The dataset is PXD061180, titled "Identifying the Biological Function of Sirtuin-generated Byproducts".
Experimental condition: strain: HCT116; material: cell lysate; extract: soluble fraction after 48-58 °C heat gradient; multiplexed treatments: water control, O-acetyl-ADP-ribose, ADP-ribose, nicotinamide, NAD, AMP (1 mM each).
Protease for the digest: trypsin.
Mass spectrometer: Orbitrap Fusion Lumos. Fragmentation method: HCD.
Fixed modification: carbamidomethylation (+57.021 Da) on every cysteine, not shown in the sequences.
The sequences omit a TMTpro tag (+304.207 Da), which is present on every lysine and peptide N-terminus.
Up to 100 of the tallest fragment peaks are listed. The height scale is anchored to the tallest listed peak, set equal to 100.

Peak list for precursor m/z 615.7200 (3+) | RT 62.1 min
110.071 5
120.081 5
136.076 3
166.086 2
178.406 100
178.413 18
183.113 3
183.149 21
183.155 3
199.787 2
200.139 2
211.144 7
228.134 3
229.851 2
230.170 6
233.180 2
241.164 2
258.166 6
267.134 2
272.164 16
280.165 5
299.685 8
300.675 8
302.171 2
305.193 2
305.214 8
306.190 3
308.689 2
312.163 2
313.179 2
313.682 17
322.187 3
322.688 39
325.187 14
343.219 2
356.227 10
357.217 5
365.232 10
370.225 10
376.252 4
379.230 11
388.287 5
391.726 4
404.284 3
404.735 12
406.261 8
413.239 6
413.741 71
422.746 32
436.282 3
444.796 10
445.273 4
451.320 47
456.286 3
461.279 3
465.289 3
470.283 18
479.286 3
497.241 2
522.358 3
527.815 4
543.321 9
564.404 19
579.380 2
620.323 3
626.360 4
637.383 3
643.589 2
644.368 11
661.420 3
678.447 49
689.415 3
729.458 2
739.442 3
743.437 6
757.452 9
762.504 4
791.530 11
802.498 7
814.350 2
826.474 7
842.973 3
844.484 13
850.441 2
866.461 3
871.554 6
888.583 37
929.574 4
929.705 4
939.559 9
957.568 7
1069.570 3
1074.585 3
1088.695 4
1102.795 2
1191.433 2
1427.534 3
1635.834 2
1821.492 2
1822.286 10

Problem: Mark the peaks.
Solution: 110.071 imm(H); 183.149 internal LP-CO; 200.139 internal IN-CO; 211.144 internal LP; 228.134 internal IN; 272.164 b2^2; 302.171 internal TIS; 305.214 cleaved tag; 313.682 b3-H2O^2; 322.688 b3^2; 325.187 internal PIN; 370.225 b4-H2O^2; 379.230 b4^2; 406.261 b1; 413.741 b5-H2O^2; 422.746 b5^2; 436.282 y5-NH3^2; 444.796 y5^2; 451.320 y1; 470.283 b6-H2O^2; 479.286 b6^2; 527.815 b7^2; 543.321 b2; 564.404 y2; 626.360 b3-H2O; 644.368 b3; 661.420 y3-NH3; 678.447 y3; 729.458 a4; 739.442 b4-H2O; 757.452 b4; 791.530 y4; 826.474 b5-H2O; 844.484 b5; 871.554 y5-NH3; 888.583 y5; 929.574 a6; 939.559 b6-H2O; 957.568 b6; 1088.695 y7

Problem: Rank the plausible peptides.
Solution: THTISLPINLK
Est. probability: 99%

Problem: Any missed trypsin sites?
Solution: No missed sites.